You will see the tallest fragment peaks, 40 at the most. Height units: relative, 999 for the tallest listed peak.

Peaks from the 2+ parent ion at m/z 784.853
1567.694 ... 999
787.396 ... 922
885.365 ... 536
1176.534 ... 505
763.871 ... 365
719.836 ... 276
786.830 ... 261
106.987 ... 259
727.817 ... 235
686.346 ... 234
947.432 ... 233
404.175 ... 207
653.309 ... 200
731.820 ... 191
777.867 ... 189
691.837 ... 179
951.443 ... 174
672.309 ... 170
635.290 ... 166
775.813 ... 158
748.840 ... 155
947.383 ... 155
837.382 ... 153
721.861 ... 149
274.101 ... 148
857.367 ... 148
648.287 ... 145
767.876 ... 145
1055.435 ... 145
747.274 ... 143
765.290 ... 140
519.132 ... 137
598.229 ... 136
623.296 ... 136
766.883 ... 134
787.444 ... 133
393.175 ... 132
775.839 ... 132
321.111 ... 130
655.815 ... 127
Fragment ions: 787.396: y7; 1176.534: y10; 947.432: y8; 765.290: b6-NH3; 393.175: b3; 775.839: precursor-H2O 2+
Putative peptide: TYQTQC[+57.0215]PSAEEVR
Est. probability: 90%
Share of listed intensity explained: 22%
Bond coverage: 3 of 12
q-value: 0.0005
From protein: Dynein axonemal heavy chain 1 (Dnah1, E9Q8T7)
Taxon: Mus musculus
Neutral mass: 1567.691 Da

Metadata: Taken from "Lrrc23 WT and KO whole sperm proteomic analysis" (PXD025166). Taxonomy: Mus musculus. The sample: material: sperm; genotype: Lrrc23 knockout; extract: urea lysate, trypsin digest. Digestion was done with trypsin. Instrument for these spectra: timsTOF Pro.